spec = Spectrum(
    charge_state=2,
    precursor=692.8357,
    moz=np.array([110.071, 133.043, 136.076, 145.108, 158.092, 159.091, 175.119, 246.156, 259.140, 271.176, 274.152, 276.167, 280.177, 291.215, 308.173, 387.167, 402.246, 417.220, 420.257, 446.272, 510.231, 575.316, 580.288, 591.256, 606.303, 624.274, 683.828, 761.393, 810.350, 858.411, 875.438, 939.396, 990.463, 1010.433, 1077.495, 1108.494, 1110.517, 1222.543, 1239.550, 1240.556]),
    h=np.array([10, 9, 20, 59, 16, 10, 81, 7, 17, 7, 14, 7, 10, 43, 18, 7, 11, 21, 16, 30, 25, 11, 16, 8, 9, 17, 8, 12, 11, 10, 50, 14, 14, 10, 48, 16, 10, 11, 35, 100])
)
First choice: (itraq4)-YSDNWEAVTR (prob. 99%)
Theoretical neutral mass: 1383.6541 Da | Precursor error: +2.0 ppm | Intensity explained: 60% | Bonds covered: 9 of 9 | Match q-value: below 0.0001 | Species: Mus musculus | Order taken from the database: none
Assigned peaks: y1 (175.119), whole tag (145.108), y7 (875.438), y9 (1077.495), y4 (446.272), b3 (510.231), immonium Y (136.076), b1 (308.173), y2-NH3 (259.140), b4 (624.274), y1-NH3 (158.092), b6 (939.396), y8 (990.463), y6 (761.393), y5 (575.316), b5 (810.350), immonium W (159.091), b7 (1010.433), a1 (280.177), y7-NH3 (858.411), precursor-H2O^2 (683.828), y2 (276.167), int WEA (387.167)

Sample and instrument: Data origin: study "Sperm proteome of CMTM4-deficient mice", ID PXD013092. Taxonomy: Mus musculus. The sample: material: sperm; itraq mix: Cmtm4 knockout and wild type. The proteins had been digested by trypsin. The mass spectrometer was Q Exactive.